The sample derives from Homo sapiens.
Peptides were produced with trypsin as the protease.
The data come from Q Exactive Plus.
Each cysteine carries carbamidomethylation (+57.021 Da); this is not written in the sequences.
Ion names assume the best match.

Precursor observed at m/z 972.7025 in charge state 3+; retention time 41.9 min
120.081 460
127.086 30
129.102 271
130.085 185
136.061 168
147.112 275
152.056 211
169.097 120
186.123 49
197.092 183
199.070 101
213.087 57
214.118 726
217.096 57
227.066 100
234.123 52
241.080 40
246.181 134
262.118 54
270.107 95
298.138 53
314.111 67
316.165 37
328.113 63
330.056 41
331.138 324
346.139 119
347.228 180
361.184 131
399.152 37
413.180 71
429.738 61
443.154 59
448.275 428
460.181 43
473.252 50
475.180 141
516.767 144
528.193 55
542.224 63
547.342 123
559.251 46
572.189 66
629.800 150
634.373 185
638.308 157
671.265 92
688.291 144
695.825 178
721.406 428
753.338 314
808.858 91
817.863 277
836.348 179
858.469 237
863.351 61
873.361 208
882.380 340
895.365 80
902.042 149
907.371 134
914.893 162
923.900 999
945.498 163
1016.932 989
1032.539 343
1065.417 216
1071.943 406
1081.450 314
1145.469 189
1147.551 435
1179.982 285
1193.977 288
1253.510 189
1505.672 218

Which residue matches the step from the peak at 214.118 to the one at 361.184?
A residue mass of 147.068, that of phenylalanine (F), matches the observed gap of 147.066.

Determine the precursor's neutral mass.
2915.086 Da = 3 × (m/z − 1.00728).

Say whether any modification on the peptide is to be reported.
Yes. To report: phosphorylation on S4 and phosphorylation on T9.

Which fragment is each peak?
147.112 (y1 +K); 246.181 (y2 +V); 347.228 (y3 +T); 448.275 (y4 +T); 547.342 (y5 +V); 634.373 (y6 +S); 721.406 (y7 +S); 858.469 (y8 +H); 429.738 (y8++); 945.498 (y9 +S); 473.252 (y9++); 1032.539 (y10 +S); 516.767 (y10++); 1147.551 (y11 +D); 638.308 (y12++ +Q); 695.825 (y13++ +D); 1505.672 (y14 +D); 753.338 (y14++); 817.863 (y15++ +E); 882.380 (y16++ +E); 214.118 (b2 +VN); 361.184 (b3 +F); 129.102 (y1-H2O); 130.085 (y1-NH3); 629.800 (y12-NH3++); 808.858 (y15-H2O++); 923.900 (y17-H3PO4++); 1016.932 (y19-H3PO4++); 1081.450 (y20-H3PO4++); 197.092 (b2-NH3); 559.251 (b5-H3PO4); 688.291 (b6-H3PO4); 186.123 (a2); 234.123 (NF-CO internal); 262.118 (NF internal); 120.081 (immonium F)

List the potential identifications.
VNFS(ph)EEGET(ph)EEDDQDSSHSSVTTVK (99%)

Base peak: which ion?
m/z 923.900 corresponds to y17-H3PO4++, i.e. the last 17 residues (TEEDDQDSSHSSVTTVK), charge 2+ after loss of phosphoric acid.

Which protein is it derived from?
Torsin-1A-interacting protein 1 (TOR1AIP1, Q5JTV8), residues 212 to 236.

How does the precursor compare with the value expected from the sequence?
The error is -1.7 ppm, given a calculated m/z of 972.7042.

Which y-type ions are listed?
y1, y2, y3, y4, y5, y6, y7, y8, y9, y10, y11, y12, y13, y14, y15 and y16.